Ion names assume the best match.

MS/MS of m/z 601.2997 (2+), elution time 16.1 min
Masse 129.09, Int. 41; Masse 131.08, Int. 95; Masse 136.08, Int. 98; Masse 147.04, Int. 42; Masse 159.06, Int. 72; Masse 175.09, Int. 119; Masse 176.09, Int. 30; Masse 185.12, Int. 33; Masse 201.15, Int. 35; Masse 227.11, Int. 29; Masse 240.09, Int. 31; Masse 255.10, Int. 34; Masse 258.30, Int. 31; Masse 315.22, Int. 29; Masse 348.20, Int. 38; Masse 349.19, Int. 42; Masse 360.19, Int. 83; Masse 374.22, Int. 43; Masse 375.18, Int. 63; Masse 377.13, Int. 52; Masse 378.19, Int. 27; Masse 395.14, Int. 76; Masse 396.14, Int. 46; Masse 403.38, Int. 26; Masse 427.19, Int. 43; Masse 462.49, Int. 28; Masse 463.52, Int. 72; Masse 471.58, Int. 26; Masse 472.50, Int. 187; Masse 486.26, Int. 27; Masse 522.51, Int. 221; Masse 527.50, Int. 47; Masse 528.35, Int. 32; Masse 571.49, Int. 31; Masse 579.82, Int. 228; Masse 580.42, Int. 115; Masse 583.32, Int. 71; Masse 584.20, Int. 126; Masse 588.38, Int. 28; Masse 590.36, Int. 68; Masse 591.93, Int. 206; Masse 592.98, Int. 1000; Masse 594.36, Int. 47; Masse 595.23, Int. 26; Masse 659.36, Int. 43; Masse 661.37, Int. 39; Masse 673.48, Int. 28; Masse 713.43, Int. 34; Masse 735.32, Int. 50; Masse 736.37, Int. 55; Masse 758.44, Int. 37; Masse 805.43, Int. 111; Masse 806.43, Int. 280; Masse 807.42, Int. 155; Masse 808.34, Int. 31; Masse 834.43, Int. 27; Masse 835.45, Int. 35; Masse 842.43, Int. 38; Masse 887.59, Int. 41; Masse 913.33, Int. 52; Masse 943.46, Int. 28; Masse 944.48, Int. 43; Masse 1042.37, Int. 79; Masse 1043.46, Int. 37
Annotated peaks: y1 175.09, y3 360.19, y5 588.38, y6 659.36, y7 758.44, y8 887.59, y9^2+ 522.51, b1 159.06, b2 315.22, b6 713.43, b7 842.43, b3-NH3 427.19, a1 131.08
Matches: {"(carb)-DREVAVEGQR": 0.85}
Modifications: carbamylation on the N-terminus; Formula: C47H80N18O19; Calculated monoisotopic mass: 1200.5847 Da; Matched intensity: 17%; Protein: AHNAK nucleoprotein 2 (Ahnak2, A0A7N9VR94); Taxon: Mus musculus; Neutral mass: 1200.585 Da

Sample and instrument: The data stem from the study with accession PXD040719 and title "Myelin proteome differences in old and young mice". Sample organism: Mus musculus. Experimental condition: strain: C57BL/6J; material: sciatic nerve myelin fraction (pooled nerves); extract: myelin isolated by sucrose gradient ultracentrifugation. Proteins were digested with trypsin. Instrument: Orbitrap Fusion Lumos, HCD. Fragment m/z values are accurate only to about 0.5.